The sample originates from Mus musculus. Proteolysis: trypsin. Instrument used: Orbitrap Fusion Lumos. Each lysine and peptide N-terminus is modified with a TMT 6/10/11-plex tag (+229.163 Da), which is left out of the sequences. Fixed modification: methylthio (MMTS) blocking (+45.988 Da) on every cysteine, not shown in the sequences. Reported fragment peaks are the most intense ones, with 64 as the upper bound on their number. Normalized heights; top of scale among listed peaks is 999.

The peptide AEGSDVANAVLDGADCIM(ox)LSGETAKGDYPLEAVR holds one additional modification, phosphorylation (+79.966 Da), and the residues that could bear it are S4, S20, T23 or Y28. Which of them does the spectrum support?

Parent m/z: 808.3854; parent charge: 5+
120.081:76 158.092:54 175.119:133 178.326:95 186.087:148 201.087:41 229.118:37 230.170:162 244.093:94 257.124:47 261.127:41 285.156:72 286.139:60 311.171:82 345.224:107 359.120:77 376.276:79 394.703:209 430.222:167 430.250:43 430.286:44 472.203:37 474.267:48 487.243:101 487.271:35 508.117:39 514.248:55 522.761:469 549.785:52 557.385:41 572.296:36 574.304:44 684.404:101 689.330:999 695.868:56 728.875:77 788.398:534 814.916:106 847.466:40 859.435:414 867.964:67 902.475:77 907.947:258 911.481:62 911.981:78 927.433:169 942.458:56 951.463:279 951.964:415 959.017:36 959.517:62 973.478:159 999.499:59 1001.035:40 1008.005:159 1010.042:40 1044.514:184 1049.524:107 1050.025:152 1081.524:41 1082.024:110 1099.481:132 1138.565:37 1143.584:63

Y28 is the modified position, so the peptide reads AEGSDVANAVLDGADCIM(ox)LSGETAKGDY(ph)PLEAVR. Agreement with y10^2 at 728.875, y7 at 927.433 and y9 at 1099.481 is found for Y28 but not for T23. Take y14^2 at 907.947, y7 at 927.433 and y9 at 1099.481: this evidence fits Y28 and not S20. Fits Y28, not S4: b5 at 689.330, b6 at 788.398 and y15^2 at 951.463.

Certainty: confident, 99%
Ion assignments:
y1-NH3: 158.092
y1: 175.119
AN internal: 186.087
EA internal: 201.087
LD internal: 229.118
whole tag: 230.170
DGA internal: 244.093
ANA internal: 257.124
IM(ox) internal: 261.127
VAN internal: 285.156
DVA internal: 286.139
y3: 345.224
DGAD internal: 359.120
b2: 430.250
y4: 474.267
b3: 487.271
b4: 574.304
y6: 684.404
b5: 689.330
y10^2: 728.875
b6: 788.398
y12^2: 814.916
b7: 859.435
y14^2: 907.947
y7: 927.433
y15-H2O^2: 942.458
y15^2: 951.463
y15^2 13C: 951.964
b8: 973.478
y16-NH3^2: 999.499
y16^2: 1008.005
b9: 1044.514
y17-CH4SO^2: 1049.524
y17-CH4SO^2 13C: 1050.025
y17^2: 1081.524
y9: 1099.481
b10: 1143.584